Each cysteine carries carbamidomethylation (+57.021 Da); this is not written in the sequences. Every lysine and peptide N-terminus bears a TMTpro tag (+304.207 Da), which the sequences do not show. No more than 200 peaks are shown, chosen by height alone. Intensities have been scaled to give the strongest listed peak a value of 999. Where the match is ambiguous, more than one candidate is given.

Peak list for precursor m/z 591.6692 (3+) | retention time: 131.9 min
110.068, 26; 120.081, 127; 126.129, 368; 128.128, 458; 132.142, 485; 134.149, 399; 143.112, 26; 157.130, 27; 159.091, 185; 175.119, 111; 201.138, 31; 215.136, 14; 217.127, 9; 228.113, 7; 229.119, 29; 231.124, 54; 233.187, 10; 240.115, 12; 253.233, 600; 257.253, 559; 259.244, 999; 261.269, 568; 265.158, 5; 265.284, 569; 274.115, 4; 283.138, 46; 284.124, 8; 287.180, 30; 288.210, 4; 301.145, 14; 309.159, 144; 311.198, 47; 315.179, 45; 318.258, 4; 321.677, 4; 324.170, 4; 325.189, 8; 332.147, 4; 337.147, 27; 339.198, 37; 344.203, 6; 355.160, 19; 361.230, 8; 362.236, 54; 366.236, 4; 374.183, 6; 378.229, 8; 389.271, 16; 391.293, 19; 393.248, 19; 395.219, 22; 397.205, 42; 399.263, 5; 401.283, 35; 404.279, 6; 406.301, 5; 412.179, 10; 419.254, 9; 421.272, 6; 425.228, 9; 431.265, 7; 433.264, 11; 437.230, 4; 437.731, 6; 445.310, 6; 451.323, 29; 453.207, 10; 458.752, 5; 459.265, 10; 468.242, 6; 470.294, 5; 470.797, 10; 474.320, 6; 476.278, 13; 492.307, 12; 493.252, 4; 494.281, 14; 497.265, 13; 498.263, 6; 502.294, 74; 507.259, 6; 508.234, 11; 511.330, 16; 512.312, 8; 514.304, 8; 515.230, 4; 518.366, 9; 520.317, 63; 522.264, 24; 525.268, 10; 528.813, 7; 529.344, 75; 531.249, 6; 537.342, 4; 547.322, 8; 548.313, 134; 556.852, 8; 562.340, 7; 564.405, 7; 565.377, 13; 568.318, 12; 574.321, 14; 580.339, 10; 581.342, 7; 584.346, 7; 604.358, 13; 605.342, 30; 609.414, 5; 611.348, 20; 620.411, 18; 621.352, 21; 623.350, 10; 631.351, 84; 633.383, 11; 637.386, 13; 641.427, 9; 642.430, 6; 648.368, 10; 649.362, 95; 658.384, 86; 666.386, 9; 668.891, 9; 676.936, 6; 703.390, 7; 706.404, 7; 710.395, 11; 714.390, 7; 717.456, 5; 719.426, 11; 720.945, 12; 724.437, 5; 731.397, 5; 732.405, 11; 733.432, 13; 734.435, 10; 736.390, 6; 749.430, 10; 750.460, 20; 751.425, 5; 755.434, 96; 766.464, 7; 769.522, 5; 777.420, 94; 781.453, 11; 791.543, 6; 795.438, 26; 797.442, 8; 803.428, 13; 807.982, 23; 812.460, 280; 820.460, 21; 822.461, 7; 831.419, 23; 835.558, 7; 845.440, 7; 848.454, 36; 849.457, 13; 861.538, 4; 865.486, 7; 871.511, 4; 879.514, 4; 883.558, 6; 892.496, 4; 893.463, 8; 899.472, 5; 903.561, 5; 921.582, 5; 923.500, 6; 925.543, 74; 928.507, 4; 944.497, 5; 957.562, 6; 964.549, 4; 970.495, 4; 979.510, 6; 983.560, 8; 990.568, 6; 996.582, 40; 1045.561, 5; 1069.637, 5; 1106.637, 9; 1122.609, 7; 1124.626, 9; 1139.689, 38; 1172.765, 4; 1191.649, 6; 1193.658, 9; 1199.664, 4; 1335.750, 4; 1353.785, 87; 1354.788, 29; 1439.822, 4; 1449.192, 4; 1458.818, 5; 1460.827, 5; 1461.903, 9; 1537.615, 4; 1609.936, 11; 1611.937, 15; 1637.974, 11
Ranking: {"GWTQALGPEQLLR": 0.99}
Mods: only the fixed ones
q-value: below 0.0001
Order not fixed by the main ion series: none
Fragment ions: 175.12: y1, 401.28: y3, 529.34: y4, 658.38: y5, 755.43: y6, 812.46: y7, 925.54: y8, 996.58: y9, 1124.63: y10, 362.24: b1, 548.31: b2, 649.36: b3, 777.42: b4, 848.45: b5, 511.33: y4-H2O, 512.31: y4-NH3, 795.44: y7-NH3, 1106.64: y10-H2O, 631.35: b3-H2O, 831.42: b5-NH3, 520.32: a2, 820.46: a5, 284.12: GPE internal, 337.15: PEQ-H2O internal, 355.16: PEQ internal, 397.21: LGPE internal, 412.18: GPEQ internal, 468.24: PEQL internal, 159.09: immonium W, 126.13: reporter ion, 128.13: reporter ion, 132.14: reporter ion, 134.15: reporter ion, 849.46: b5 isotope

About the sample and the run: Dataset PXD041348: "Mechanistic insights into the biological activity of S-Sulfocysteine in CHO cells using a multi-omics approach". The sample is from Cricetulus griseus. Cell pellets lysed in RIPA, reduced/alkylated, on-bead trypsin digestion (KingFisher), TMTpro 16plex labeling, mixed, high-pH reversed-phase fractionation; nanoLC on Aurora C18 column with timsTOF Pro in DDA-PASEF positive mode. Sample details: run type: fraction series; strain: CHO-K1 GS; material: cells; extract: tryptic peptides, high pH reversed-phase fraction; fraction: fraction 4. The proteins had been digested by trypsin. MS/MS acquired on timsTOF Pro.